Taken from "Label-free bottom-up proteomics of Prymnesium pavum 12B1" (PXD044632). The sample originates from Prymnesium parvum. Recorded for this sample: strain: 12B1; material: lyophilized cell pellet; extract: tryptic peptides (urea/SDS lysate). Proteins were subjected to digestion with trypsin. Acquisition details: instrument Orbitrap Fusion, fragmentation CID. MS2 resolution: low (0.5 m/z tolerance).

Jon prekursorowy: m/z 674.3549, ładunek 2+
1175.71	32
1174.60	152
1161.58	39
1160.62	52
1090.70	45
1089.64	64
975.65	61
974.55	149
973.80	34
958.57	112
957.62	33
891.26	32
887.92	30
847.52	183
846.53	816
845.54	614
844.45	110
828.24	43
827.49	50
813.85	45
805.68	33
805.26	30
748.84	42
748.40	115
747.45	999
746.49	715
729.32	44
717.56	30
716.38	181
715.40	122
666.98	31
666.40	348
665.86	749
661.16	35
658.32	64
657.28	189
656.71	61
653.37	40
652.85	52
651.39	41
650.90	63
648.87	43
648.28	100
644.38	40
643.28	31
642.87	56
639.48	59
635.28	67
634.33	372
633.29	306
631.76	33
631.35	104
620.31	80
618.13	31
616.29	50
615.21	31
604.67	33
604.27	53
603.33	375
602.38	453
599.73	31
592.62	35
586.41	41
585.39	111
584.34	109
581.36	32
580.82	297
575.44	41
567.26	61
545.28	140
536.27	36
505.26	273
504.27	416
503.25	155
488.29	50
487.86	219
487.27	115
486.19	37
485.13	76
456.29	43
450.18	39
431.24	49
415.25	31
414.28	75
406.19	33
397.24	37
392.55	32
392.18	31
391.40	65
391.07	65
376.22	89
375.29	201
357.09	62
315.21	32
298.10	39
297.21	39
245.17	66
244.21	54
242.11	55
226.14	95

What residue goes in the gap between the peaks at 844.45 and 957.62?
A difference of 113.17 is observed; it matches leucine or isoleucine (L/I), residue mass 113.08.

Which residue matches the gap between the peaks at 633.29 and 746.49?
A difference of 113.20 is observed; it matches leucine or isoleucine (L/I), residue mass 113.08.

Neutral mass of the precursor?
Mass (neutral) 1346.695 Da, computed as (m/z − 1.00728) × 2.

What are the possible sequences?
STADKVIELTDR
Estimated confidence: 99%

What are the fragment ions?
242.11  b(3)-H2O
357.09  b(4)-H2O
375.29  b(4)
487.27  y(4)-NH3 or y(8)++
503.25  b(5)
504.27  y(4)
580.82  y(10)++
584.34  b(6)-H2O
585.39  b(6)-NH3
586.41  b(6)-NH3 isotope
602.38  b(6)
616.29  y(5)-NH3
633.29  y(5)
715.40  b(7)
746.49  y(6)
844.45  b(8)
845.54  y(7)
957.62  b(9)

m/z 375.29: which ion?
m/z 375.29 is b(4): the first 4 residues (STAD), charge 1+.